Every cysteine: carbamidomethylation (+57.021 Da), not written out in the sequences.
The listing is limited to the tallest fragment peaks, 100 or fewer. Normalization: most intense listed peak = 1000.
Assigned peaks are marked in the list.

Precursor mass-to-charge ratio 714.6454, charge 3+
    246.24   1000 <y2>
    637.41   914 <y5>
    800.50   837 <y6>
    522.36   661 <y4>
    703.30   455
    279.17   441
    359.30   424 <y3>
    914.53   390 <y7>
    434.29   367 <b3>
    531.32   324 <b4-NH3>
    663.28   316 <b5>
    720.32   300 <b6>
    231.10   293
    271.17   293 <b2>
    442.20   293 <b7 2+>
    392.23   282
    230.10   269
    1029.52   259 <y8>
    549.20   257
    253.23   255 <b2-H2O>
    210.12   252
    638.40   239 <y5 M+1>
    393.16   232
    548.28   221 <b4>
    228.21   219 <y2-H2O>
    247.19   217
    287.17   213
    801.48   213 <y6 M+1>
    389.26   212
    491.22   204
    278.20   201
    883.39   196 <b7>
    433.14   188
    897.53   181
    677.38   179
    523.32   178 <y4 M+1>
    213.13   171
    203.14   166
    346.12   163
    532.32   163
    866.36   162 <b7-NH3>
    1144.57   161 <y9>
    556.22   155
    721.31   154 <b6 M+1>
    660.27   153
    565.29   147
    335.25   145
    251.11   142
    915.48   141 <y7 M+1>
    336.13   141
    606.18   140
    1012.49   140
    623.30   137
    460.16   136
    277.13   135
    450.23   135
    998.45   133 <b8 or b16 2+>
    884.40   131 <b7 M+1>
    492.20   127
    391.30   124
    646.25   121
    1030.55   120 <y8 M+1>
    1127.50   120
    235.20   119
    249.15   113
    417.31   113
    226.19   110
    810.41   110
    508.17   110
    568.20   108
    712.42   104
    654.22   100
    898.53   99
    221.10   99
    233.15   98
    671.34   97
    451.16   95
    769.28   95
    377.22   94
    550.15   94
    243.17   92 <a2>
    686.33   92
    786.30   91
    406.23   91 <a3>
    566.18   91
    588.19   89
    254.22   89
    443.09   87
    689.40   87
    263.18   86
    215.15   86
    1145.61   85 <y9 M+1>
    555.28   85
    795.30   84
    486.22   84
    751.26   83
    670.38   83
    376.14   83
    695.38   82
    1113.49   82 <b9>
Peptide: (+43.01)-KVYNDGYDDDNYDYIVK
P(correct): 90%
Other candidates: none close
PTMs: carbamylation on the N-terminus; Formula: C95H132N22O35; Monoisotopic mass: 2140.9225 Da; Error: -3.8 ppm; Backbone bonds with an ion: 14 of 16; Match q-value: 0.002; Protein match: Dual specificity tyrosine-phosphorylation-regulated kinase 1A (DYRK1A, Q13627); Species: Homo sapiens; Observed mass: 2140.914 Da

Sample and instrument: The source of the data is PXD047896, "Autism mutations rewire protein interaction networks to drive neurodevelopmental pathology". Sampled organism(s): Homo sapiens. Recorded for this sample: method: Orbitrap Fusion Lumos, label-free. The protein sample was treated with trypsin for digestion. Fragmentation type: HCD. The fragment scans are low resolution (about ±0.5 m/z).